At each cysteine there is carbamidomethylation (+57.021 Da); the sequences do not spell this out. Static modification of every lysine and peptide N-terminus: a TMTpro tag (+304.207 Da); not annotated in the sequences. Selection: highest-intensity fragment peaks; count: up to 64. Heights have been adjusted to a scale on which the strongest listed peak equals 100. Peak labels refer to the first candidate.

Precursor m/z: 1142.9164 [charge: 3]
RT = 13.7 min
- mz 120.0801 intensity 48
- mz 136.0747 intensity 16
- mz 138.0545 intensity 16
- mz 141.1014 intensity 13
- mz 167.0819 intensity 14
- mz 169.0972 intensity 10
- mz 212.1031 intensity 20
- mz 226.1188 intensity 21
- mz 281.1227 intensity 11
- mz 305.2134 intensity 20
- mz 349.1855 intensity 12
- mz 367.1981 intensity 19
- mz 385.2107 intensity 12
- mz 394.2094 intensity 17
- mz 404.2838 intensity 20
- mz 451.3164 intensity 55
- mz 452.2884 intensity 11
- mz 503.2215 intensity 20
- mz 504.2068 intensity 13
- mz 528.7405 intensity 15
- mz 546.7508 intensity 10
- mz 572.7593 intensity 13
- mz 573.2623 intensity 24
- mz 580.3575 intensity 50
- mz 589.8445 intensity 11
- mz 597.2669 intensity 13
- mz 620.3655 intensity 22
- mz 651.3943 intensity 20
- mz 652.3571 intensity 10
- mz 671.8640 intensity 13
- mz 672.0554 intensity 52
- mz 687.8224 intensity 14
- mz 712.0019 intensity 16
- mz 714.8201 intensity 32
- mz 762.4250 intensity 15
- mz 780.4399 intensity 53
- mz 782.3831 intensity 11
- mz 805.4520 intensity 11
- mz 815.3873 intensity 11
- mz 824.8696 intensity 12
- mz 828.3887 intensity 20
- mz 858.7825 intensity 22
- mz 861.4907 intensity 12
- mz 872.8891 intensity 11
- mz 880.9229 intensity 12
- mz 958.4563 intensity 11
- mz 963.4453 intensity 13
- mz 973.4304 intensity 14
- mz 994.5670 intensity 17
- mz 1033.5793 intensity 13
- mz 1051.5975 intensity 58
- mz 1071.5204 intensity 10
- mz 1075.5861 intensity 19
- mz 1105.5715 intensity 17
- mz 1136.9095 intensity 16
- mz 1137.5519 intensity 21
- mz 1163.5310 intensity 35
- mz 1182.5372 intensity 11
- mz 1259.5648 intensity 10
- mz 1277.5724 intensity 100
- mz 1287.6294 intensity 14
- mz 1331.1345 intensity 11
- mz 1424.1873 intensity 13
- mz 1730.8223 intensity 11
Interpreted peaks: 451.32: y1 +K; 580.36: y2 +E; 651.39: y3 +A; 780.44: y4 +E; 994.57: y6 +TL; 1051.60: y7 +G; 1075.59: y18^2; 828.39: b4; 1163.53: b7 +YTA; 1277.57: b8 +N; 762.43: y4-H2O; 1033.58: y7-H2O; 973.43: b5-H2O; 1259.56: b8-H2O; 1136.91: p-H2O^3; 141.10: int PA-CO; 169.10: int PA; 212.10: int NP; 226.12: int PAG; 503.22: int PAGYN; 120.08: imm(F); 136.07: imm(Y); 305.21: tag ion
Best candidate: SCFEYTANPAGYNPSISIVGTLEAEK
Assignment confidence: high, 90%
PTMs: only the fixed ones | Formula: C140[13C]14H238N32[15N]4O49S | Theoretical neutral mass: 3425.7310 Da | Mass error: -1.1 ppm | Explained intensity: 51% | Bond coverage: 9 of 25 | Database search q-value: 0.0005 | Organism: Homo sapiens | Measured neutral mass: 3425.727 Da | Order not fixed by the main ion series: S1-E4, Y5-A7, P9-V19, T21-L22

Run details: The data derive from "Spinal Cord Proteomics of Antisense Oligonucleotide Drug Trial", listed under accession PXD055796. Species sampled: Homo sapiens. The sample: run type: fraction series; material: spinal cord tissue; extract: high-pH reversed-phase peptide fraction; fraction: 86. The digesting enzyme was trypsin. Instrument: Orbitrap Astral; fragmentation: HCD.